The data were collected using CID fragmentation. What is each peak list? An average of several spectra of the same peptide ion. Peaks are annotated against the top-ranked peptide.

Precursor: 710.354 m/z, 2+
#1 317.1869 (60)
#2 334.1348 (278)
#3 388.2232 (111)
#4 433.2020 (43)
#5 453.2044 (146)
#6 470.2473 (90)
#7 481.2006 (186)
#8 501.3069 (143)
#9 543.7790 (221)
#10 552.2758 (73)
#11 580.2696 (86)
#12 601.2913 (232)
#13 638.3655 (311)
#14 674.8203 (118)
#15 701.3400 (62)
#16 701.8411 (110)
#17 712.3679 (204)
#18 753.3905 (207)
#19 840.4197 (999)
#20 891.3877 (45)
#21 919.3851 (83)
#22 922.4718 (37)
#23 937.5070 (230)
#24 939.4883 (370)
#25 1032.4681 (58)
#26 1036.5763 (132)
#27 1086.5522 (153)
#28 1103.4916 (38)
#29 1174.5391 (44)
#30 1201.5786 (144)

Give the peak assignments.
y8 (840.4197); y9 (939.4883); y6 (638.3655); b3 (334.1348); y11^2+ (601.2913); y10^2+ (543.7790); y7 (753.3905); b4 (481.2006); y10 (1086.5522); a4 (453.2044); y11 (1201.5786); y5 (501.3069); y12^2+ (674.8203); y4 (388.2232); parent-17^2+ (701.8411); y9^2+ (470.2473); b5 (580.2696); b8 (919.3851); a5 (552.2758); parent-18^2+ (701.3400); y3 (317.1869); b9 (1032.4681); a8 (891.3877); b11 (1174.5391); b10 (1103.4916); y9-17 (922.4718)

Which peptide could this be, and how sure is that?
AFDFVSDHLAAAR, 99%

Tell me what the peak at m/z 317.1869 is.
That peak, m/z 317.1869, is y3: the last 3 residues (AAR), charge 1+.

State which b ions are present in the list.
b3, b4, b5, b8, b9, b10 and b11.

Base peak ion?
m/z 840.4197 = y8; the last 8 residues (SDHLAAAR), charge 1+.